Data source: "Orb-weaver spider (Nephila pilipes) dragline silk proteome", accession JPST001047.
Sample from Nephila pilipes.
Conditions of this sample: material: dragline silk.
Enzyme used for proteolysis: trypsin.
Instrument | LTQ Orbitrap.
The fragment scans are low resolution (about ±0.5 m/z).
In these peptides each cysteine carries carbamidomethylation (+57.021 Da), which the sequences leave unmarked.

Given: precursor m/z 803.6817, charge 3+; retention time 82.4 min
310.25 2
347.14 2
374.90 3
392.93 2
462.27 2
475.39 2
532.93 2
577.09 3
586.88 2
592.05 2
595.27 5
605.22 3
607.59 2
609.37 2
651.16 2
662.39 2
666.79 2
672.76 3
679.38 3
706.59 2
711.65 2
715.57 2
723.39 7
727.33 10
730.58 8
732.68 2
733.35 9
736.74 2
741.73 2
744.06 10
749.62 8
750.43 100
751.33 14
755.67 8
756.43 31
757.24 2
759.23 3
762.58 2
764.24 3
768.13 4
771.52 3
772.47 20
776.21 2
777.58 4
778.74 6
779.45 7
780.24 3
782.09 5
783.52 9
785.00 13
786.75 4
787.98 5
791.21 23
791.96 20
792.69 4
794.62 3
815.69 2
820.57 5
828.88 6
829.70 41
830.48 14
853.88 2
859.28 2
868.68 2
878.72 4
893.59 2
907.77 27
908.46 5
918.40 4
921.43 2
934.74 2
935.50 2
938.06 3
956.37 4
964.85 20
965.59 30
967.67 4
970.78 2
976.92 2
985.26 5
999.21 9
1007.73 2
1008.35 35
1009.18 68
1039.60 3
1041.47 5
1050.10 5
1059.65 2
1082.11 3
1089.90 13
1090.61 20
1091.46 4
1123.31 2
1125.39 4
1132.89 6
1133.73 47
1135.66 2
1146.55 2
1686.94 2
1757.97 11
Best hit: AASYSDGVN[+0.9840]GEMYAGAGRPDEYK [highly likely, 90%]
Mods: deamidation on N9
Mass error: +0.2 ppm
Backbone bonds with an ion: 11 of 22
Protein: Uncharacterized protein (NCL1_55217, A0A8X6NGN0)
Protein positions: 104-126
Species: Nephila pilipes
Interpreted peaks: 595.27 [b6]; 679.38 [y12^2]; 727.33 [y20^3]; 733.35 [b8-H2O]; 744.06 [y13^2]; 750.43 [y21-H2O^3]; 756.43 [y21^3]; 772.47 [y14^2]; 829.70 [y15^2]; 907.77 [y17^2]; 918.40 [y8-NH3]; 935.50 [y8]; 965.59 [y18^2]; 1009.18 [y19^2]; 1041.47 [b21-H2O^2]; 1090.61 [y20^2]; 1133.73 [y21^2]; 1757.97 [y16]